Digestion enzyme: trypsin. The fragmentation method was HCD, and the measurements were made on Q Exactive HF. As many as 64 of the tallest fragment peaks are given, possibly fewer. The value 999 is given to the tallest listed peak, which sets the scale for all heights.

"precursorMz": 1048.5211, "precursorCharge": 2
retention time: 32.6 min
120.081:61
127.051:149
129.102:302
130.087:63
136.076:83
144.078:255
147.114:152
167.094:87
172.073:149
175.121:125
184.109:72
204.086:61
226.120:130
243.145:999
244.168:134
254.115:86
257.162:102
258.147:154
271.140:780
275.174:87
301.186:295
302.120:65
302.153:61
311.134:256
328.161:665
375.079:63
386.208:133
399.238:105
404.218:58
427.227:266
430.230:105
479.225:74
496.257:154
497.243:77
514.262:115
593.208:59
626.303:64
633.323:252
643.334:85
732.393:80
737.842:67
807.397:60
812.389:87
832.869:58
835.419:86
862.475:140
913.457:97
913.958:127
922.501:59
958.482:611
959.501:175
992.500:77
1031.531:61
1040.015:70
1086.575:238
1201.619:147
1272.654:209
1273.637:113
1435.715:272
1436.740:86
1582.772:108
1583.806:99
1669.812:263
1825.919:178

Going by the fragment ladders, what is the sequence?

At charge 2+, a precursor m/z of 1048.5211 gives a neutral mass of 2095.028 Da.

From a start of water plus a proton (19.018), the y ions read from the C-terminal end:
y1 147.114: +128.096 = K
y2 275.174: +128.060 = Q
y3 404.218: +129.044 = E
y5 633.323: +229.105 = possibly Q + T (order not shown)
y6 732.393: +99.070 = V
y8 958.482: +226.089 = possibly E + P (order not shown)
y9 1086.575: +128.093 = K
y10 1201.619: +115.044 = D
y11 1272.654: +71.035 = A
y12 1435.715: +163.061 = Y
y13 1582.772: +147.057 = F
y14 1669.812: +87.040 = S
y ion 1825.919: +156.107 = possibly R, or G + V (order not shown)
Last y ion to MH+: 270.12 = an unassigned stretch

Reading the b ions from the N-terminus, with a proton (1.007) as the start:
b1 172.073: +171.066 = N with the terminal +57.02
b2 271.140: +99.067 = V
b3 328.161: +57.021 = G
b4 427.227: +99.066 = V
b5 514.262: +87.035 = S

Partial sequence: [Carbamidomethyl]-NVGVSFYADK[226.089 Da]V[229.105 Da]EQK.

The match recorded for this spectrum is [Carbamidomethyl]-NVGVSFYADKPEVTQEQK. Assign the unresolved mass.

226.089: PE, 226.095 by calculation
229.105: TQ, 229.106 by calculation
Total: 2095.022 Da calculated, 2095.028 Da from the precursor.

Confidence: 85%
Labelled peaks: 243.145 a2, 271.140 b2, 328.161 b3, 958.482 y8, 129.102 y1-H2O, 1435.715 y12, 427.227 b4, 1669.812 y14, 311.134 b3-NH3, 144.078 a1, 633.323 y5, 1086.575 y9, 1272.654 y11, 1825.919 y16, 258.147 y2-NH3, 496.257 b5-H2O, 147.114 y1, 172.073 b1, 1201.619 y10, 386.208 y3-H2O, 913.958 y16 2+ isotope, 514.262 b5, 1582.772 y13, 399.238 a4, 257.162 y2-H2O, 913.457 y16 2+, 275.174 y2, 254.115 b2-NH3, 835.419 y14 2+, 643.334 b6-H2O, 136.076 immonium Y, 732.393 y6, 497.243 b5-NH3, 1040.015 precursor-NH3 2+, 130.087 y1-NH3, 120.081 immonium F, 404.218 y3